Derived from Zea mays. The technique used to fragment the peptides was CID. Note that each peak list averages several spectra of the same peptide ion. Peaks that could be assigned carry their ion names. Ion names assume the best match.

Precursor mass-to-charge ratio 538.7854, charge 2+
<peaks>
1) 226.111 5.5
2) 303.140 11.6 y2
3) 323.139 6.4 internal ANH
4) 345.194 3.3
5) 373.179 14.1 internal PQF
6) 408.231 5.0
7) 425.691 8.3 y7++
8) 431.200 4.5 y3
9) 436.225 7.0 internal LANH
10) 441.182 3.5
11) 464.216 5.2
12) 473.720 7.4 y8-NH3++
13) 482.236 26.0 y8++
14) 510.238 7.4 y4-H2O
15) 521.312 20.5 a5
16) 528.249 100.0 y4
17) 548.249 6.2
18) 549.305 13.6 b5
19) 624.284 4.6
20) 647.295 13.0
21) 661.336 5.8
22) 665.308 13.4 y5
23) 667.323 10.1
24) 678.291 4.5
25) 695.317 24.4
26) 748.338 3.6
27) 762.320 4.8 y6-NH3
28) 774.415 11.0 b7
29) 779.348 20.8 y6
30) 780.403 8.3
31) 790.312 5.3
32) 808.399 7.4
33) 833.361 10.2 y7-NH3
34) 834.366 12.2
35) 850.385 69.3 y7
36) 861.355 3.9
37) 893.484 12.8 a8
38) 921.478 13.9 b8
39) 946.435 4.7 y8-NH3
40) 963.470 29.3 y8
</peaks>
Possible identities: {"ILANHPQFH": "confident"}
Modifications: none
Molecular formula: C50H73N15O12
Bonds covered: 8 of 8
Residues the ladder does not order: none